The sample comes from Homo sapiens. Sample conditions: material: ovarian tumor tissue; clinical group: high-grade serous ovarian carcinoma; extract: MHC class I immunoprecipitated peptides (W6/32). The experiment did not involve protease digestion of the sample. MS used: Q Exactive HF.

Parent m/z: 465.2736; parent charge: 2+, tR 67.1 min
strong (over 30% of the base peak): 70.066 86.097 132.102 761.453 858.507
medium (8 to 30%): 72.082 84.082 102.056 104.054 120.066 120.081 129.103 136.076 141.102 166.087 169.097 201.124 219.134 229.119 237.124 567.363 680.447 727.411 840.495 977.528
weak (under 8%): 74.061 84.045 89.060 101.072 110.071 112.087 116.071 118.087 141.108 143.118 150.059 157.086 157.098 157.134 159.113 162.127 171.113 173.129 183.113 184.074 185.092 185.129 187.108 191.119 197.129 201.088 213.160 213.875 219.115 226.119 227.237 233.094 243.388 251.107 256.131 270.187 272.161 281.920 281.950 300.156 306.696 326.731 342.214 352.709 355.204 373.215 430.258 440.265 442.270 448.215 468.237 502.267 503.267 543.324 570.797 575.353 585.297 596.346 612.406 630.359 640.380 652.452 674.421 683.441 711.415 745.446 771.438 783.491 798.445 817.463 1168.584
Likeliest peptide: APSVRSLSL
Confidence: 0.99
Mass error: -1.6 ppm
Explained intensity: 60%
Cleavages seen: 6 of 8
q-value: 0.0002
Protein match: Plakophilin-3 (PKP3, Q9Y446)
Precursor neutral mass: 928.533 Da
Assignments: 70.066: imm(P), 72.082: imm(V), 86.097: imm(L/I), 112.087: imm(R-NH3), 132.102: y1, 141.102: a2, 157.098: PS-CO internal, 159.113: SV-CO internal, 169.097: b2, 185.092: PS internal, 187.108: SV internal, 201.124: y2-H2O, 219.134: y2, 256.131: b3, 440.265: PSVR internal, 575.353: y5, 640.380: PSVRSL internal, 674.421: y6, 711.415: b7, 761.453: y7, 798.445: b8, 840.495: y8-H2O, 858.507: y8